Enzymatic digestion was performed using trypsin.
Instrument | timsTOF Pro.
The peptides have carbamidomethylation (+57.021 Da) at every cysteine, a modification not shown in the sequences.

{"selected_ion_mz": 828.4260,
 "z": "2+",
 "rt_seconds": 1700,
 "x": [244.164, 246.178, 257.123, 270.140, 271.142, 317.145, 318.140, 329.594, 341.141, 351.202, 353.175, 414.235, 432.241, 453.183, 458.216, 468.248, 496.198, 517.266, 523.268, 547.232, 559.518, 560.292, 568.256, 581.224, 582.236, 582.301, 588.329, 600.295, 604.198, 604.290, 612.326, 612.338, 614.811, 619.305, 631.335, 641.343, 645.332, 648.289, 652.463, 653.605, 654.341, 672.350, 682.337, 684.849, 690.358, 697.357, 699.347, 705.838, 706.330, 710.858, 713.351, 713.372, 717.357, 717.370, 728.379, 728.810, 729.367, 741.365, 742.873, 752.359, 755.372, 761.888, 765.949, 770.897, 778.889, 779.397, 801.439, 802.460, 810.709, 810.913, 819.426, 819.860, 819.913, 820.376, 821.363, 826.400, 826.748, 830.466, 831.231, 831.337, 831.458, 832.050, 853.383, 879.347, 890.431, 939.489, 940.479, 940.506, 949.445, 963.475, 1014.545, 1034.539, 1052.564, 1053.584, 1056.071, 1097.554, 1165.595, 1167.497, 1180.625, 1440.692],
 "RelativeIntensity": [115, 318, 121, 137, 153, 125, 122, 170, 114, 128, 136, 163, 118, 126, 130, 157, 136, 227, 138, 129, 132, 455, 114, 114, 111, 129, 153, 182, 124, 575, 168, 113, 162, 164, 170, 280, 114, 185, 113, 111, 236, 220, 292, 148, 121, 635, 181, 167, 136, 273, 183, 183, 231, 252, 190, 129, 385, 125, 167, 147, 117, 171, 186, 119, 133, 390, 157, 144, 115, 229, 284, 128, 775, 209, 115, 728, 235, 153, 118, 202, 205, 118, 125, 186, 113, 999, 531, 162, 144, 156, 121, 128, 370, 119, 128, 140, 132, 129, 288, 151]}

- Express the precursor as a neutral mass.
  Subtract 1.00728 from the m/z and multiply the result by 2: 1654.837 Da.

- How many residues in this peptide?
  It contains 15 residues.

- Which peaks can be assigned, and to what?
  246.178 = y2 +VK; 432.241 = y4 +DA; 560.292 = y5 +Q; 697.357 = y6 +H; 826.400 = y7 +E; 939.489 = y8 +L; 1052.564 = y9 +I; 1180.625 = y10 +Q; 641.343 = y11(2+) +T; 684.849 = y12(2+) +S; 728.379 = y13(2+) +S; 778.889 = y14(2+) +T; 604.290 = b6; 717.370 = b7 +I; 830.466 = b8 +L; 705.838 = b13(2+); 755.372 = b14(2+) +V; 414.235 = y4-18; 1034.539 = y9-18; 582.301 = y10-17(2+); 270.140 = b3-18; 458.216 = b5-18; 802.460 = a8; 819.426 = prec-18(2+); 819.913 = prec-17(2+); 317.145 = internal STQ

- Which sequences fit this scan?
  VTSSTQILEHQDAVK [99%]